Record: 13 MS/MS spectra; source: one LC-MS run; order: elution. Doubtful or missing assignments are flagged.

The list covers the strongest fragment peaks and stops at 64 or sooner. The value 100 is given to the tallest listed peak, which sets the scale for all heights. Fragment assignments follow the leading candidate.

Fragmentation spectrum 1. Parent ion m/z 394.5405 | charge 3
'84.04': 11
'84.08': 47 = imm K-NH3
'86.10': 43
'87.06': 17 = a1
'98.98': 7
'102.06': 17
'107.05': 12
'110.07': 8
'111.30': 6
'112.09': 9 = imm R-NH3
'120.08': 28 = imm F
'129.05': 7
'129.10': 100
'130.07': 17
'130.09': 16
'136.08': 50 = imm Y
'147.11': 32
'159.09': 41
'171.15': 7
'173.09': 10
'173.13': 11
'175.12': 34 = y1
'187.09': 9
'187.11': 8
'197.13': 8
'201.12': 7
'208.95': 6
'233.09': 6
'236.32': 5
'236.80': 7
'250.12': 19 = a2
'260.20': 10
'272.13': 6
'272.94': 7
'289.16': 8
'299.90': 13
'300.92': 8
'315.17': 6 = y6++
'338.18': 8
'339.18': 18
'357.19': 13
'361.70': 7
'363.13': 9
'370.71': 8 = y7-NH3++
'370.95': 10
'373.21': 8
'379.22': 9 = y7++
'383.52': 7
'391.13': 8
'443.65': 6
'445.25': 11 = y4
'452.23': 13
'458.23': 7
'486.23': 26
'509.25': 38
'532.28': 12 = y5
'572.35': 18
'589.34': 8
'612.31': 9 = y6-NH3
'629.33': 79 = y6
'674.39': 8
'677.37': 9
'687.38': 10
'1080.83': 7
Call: NYFKPSGNVR (confidence 0.95)

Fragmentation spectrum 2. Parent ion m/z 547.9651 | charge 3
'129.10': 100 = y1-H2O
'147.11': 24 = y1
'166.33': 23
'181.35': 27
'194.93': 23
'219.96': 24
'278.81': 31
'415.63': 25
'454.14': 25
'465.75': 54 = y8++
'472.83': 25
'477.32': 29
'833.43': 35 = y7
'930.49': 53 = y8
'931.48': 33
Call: KLEQVNPDDLQSKK (confidence 0.60)

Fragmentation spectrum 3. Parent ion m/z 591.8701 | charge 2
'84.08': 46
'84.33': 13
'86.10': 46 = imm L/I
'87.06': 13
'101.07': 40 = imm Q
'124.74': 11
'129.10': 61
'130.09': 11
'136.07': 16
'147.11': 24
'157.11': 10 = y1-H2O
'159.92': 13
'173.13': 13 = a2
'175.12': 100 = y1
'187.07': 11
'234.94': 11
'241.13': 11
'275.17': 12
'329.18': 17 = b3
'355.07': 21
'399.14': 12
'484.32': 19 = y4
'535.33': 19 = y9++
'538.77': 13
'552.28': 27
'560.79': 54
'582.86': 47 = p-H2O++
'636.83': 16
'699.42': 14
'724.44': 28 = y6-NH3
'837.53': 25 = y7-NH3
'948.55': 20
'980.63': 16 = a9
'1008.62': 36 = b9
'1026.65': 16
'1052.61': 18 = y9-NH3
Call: LSQLTRPVIR (confidence 0.90)

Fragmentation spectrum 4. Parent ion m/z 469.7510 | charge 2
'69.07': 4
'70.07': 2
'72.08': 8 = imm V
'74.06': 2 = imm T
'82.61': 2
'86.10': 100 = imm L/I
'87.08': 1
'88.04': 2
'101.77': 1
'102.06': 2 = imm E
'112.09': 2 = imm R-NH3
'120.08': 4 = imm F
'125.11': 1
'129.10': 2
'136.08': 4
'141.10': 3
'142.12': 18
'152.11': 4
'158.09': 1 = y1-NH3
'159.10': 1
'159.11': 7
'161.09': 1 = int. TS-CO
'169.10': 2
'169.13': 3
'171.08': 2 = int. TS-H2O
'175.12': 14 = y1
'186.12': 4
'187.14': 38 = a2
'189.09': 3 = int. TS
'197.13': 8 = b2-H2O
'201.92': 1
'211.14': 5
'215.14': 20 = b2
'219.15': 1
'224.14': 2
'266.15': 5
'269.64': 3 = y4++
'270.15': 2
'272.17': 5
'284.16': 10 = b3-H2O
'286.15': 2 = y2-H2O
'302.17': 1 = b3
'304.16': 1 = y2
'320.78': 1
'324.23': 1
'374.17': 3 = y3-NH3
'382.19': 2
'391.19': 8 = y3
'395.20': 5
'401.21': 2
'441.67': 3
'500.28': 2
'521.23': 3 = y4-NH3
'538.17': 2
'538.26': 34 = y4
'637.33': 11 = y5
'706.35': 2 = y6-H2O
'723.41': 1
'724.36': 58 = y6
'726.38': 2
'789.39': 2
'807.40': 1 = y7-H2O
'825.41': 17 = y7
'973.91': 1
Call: ITSVFSER (confidence 0.99)

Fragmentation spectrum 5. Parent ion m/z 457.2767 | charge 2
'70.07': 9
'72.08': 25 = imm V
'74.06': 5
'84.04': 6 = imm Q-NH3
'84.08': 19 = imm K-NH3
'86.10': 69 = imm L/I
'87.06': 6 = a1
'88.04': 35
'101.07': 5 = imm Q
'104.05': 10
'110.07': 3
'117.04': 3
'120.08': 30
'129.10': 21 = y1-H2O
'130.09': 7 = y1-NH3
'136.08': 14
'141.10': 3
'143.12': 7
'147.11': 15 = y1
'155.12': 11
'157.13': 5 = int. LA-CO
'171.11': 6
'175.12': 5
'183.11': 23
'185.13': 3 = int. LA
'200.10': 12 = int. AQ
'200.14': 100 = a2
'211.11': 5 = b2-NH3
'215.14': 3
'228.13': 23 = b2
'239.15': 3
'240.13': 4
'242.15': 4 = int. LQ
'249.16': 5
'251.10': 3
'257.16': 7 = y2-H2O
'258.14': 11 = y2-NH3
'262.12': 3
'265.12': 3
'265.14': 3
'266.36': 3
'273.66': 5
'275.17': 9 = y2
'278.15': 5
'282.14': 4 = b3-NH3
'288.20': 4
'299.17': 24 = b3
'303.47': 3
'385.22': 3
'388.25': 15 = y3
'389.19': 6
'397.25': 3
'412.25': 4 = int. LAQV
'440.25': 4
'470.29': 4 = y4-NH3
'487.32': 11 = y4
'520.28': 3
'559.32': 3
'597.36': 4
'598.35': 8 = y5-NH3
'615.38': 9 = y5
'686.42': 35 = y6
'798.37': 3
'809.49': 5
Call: NLAQVLQK (confidence 0.99)

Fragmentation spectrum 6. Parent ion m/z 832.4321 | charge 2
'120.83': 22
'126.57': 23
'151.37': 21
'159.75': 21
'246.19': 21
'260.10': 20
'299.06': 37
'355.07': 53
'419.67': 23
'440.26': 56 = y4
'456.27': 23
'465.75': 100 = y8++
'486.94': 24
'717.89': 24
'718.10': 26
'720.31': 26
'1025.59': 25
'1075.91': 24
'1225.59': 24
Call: LAASLYDNGYRPPAR (confidence 0.60)

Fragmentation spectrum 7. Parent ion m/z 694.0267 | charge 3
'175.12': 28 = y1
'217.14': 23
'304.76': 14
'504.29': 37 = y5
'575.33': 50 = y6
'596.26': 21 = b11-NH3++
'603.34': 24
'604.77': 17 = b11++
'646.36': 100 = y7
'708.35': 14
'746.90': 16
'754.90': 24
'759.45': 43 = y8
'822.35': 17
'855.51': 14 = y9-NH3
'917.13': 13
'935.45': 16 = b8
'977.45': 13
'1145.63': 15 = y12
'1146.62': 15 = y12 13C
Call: YSEKANEIGESLIAAGGSKR (confidence 0.90)

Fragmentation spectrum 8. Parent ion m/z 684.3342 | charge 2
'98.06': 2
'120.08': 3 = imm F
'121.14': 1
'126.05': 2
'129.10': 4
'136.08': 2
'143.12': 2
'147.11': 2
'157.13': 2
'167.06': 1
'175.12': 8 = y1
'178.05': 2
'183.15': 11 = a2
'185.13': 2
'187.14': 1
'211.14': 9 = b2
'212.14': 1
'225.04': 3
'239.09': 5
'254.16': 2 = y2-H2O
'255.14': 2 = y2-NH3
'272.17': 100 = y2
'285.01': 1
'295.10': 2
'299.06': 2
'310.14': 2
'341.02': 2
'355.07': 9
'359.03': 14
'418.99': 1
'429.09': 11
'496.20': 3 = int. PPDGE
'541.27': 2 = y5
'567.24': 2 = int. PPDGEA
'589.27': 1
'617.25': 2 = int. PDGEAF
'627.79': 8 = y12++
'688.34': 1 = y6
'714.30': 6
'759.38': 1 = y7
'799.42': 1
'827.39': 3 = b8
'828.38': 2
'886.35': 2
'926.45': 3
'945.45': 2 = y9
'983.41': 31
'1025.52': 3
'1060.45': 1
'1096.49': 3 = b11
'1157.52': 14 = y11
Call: IPPDGEAFPGDPR (confidence 0.99)

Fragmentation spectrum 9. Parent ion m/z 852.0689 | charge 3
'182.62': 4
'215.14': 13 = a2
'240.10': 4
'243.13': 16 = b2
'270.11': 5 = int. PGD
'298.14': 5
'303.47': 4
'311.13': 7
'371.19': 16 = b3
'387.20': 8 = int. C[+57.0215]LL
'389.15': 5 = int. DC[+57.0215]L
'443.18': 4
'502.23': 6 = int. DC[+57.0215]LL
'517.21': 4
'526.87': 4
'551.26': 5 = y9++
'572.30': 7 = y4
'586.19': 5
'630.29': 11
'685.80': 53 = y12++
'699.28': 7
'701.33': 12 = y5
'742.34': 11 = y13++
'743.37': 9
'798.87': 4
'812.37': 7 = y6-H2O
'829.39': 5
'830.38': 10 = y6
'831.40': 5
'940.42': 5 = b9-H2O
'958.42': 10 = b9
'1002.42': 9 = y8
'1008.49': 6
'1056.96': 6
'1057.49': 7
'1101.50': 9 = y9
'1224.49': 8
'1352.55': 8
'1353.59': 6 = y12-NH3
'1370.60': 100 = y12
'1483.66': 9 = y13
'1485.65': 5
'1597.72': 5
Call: IEQAGADC[+57.0215]LLIPGDVGDEEHC[+57.0215]KK (confidence 0.90)

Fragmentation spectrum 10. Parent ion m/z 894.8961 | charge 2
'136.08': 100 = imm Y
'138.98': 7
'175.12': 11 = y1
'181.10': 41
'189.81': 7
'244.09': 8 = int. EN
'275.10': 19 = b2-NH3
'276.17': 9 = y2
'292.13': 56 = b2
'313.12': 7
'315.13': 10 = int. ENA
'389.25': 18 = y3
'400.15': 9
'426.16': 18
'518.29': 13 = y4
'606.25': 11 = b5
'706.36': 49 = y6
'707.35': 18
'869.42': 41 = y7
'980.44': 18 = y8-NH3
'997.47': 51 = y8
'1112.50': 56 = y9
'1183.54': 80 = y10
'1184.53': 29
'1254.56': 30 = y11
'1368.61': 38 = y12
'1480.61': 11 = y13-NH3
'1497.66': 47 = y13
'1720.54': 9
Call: YQENAADQYGMELTR (confidence 0.99)

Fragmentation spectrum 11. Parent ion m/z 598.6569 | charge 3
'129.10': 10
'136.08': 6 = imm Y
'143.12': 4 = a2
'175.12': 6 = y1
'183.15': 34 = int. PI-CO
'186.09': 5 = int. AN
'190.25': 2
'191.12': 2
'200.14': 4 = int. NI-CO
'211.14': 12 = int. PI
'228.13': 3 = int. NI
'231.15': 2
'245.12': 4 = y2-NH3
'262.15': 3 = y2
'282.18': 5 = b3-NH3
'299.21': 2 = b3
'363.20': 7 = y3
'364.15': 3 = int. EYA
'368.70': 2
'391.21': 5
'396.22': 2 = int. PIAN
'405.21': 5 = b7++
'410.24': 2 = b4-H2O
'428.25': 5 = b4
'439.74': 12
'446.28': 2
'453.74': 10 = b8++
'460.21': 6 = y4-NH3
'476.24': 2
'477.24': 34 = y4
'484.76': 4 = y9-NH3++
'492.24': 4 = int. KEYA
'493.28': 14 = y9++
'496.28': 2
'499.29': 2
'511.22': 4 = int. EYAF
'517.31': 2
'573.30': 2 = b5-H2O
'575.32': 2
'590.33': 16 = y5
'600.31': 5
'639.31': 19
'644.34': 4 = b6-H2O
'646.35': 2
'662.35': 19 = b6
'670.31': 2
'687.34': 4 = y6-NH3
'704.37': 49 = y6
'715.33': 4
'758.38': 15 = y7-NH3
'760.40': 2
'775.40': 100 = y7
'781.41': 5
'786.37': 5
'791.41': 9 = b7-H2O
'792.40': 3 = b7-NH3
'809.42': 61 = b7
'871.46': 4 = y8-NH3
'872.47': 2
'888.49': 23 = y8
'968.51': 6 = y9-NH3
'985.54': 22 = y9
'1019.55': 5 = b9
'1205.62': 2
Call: GLKEYAFPIANINTSR (confidence 0.99)

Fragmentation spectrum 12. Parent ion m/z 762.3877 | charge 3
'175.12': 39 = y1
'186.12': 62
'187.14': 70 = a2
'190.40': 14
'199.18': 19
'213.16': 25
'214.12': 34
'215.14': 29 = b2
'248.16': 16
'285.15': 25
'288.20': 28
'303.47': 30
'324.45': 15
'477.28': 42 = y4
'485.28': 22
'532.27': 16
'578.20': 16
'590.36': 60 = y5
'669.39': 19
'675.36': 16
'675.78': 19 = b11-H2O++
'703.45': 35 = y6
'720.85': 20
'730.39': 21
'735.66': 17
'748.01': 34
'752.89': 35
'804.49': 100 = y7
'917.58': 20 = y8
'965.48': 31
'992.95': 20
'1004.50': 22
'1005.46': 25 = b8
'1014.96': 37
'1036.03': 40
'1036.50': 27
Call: TLEDRNFEM[+15.9949]DTLTLLSSKR (confidence 0.90)

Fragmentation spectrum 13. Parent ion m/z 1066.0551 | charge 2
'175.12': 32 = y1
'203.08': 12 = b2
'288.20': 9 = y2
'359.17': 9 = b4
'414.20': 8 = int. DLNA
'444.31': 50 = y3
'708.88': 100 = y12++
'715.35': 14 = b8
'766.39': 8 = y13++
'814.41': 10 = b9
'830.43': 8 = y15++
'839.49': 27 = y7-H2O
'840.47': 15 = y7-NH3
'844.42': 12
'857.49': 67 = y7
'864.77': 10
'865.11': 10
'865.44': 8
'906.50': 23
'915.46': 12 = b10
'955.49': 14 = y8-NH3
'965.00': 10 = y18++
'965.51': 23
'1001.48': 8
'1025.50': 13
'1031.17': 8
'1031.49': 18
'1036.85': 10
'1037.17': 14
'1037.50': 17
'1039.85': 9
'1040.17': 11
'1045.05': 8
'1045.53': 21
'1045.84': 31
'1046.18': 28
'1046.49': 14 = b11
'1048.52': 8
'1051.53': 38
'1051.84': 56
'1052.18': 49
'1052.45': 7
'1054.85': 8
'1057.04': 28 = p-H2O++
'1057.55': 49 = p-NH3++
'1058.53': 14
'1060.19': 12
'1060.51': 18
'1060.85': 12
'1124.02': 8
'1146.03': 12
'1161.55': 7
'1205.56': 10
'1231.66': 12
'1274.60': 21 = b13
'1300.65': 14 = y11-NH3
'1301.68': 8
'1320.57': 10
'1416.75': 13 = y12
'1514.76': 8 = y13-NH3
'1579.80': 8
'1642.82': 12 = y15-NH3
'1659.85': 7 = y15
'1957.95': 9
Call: MAVGLGADVTMIDLNADRLR (confidence 0.99)

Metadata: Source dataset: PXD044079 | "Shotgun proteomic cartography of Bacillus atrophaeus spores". Origin (species): Bacillus atrophaeus ATCC 9372. The digestion used trypsin. Data were collected on Q Exactive HF.